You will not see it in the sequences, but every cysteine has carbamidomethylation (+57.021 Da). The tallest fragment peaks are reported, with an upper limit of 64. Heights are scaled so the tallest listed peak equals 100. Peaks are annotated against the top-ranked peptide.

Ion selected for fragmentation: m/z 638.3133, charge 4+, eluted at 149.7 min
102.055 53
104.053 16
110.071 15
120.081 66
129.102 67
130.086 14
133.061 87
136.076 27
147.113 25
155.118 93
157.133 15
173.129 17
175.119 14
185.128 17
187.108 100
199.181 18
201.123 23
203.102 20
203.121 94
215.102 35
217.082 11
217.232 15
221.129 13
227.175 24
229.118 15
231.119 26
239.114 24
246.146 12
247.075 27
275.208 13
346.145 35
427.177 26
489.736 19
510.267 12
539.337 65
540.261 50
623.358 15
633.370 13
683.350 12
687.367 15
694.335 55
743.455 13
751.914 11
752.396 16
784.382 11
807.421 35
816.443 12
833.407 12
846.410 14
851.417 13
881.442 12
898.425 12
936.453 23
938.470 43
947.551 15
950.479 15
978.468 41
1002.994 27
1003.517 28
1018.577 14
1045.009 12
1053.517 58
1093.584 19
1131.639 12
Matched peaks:
  147.113 y1
  275.208 y2
  633.370 y5
  751.914 y12²⁺
  816.443 y13²⁺
  938.470 y15²⁺
  1002.994 y16²⁺
  1053.517 y17²⁺
  231.119 b2
  346.145 b3
  129.102 y1-H2O
  130.086 y1-NH3
  807.421 y13-H2O²⁺
  1045.009 y17-NH3²⁺
  203.121 a2
  102.055 imm. E
  104.053 imm. M
Match: VMDVTEDEEEEIKQEINMLKK (confidence 99%)
Molecular formula: C107H180N26O41S2
Bonds covered: 10 of 20
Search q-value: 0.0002
Protein's organism: Homo sapiens
Measured neutral mass: 2549.224 Da

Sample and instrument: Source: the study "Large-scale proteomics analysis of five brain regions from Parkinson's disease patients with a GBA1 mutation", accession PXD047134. In terms of species, the sample is from Homo sapiens. The sample: material: brain tissue; clinical group: idiopathic Parkinson's disease. The digesting enzyme was trypsin. Tandem mass spectra were obtained on Q Exactive HF by means of HCD fragmentation.